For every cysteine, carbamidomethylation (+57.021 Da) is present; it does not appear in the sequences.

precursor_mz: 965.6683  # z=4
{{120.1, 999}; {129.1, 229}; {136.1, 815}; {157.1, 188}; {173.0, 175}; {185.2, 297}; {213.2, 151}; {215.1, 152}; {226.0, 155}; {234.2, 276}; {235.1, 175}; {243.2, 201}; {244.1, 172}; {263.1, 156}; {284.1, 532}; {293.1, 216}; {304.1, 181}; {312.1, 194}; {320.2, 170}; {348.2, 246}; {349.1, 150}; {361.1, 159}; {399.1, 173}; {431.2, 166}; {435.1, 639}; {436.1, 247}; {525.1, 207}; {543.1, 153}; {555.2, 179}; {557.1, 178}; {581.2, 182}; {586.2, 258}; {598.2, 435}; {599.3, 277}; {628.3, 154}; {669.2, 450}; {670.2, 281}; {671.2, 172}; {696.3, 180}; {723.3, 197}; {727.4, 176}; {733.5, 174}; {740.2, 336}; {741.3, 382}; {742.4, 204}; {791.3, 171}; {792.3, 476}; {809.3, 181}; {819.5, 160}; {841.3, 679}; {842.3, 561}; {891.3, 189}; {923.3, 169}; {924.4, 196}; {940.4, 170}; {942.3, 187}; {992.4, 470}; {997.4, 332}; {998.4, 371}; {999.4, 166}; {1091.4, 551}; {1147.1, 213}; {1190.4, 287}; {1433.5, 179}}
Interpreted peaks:
immonium F: 120.1
y1-H2O: 129.1
immonium Y: 136.1
a2: 215.1
b2-NH3: 226.0
y2: 234.2
b2: 243.2
y3: 348.2
y4: 435.1
y4 isotope: 436.1
y5-NH3 or a5: 581.2
y5: 598.2
y6: 669.2
b6: 696.3
y7-NH3: 723.3
y7: 740.2
b15^2+ or b7-H2O: 791.3
b7-NH3: 792.3
b7: 809.3
y8: 841.3
b8: 923.3
y9: 940.4
b9-H2O: 992.4
y10: 997.4
b22-NH3^2+ or b22-H2O^2+: 1190.4
Top candidate: NQDNHSINSQN[+0.9840]GDGVGYTMAYEFDGFGVTAAYSNSK, 0.45; else NQDNHSINSQ[+0.9840]NGDGVGYTMAYEFDGFGVTAAYSNSK, 0.05
Precursor neutral mass: 3858.644 Da

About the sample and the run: The sample was sourced from Salmonella phage SPN3US. Sample details: material: cells; medium: M9CA medium with glucose. Protein cleavage by trypsin. The instrument used was Orbitrap Fusion Lumos. Low-resolution MS/MS; allow 0.5 m/z on fragment masses.